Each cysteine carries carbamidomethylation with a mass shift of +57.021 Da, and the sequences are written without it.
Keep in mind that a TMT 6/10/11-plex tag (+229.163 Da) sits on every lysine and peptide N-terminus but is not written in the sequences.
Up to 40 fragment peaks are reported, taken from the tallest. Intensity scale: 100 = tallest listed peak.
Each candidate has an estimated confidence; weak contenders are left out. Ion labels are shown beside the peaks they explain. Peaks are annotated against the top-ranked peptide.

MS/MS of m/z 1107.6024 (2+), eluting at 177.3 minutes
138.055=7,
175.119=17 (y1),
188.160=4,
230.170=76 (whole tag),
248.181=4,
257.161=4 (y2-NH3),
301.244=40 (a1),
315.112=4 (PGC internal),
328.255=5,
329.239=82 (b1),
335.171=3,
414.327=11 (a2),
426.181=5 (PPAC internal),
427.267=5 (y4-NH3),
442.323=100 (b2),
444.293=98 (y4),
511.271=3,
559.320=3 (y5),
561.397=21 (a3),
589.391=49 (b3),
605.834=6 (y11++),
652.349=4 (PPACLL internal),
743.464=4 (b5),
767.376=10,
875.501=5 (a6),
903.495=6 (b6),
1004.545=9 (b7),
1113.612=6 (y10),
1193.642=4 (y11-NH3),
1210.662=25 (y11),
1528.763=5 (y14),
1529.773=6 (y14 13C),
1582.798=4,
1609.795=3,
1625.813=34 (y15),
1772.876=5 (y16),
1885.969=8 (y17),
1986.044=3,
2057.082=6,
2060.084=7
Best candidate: VLFPGCTPPACLLDGLVR (confidence 0.99)
Elemental formula: C97[13C]4H165N24[15N]O26S2
Monoisotopic mass: 2213.1904 Da
Precursor mass error: -0.0 ppm
Bonds covered: 11 of 17
Taxon: Homo sapiens

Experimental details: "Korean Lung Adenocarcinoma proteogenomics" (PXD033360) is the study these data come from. Source organism: Homo sapiens. Sample details: material: lung tissue; clinical group: never-smoker lung adenocarcinoma without EGFR or ALK alteration; extract: tryptic peptides, high-pH reversed-phase fraction, global proteome; fraction: 1. Proteins were subjected to digestion with trypsin. Tandem mass spectra were obtained on Q Exactive by means of HCD fragmentation.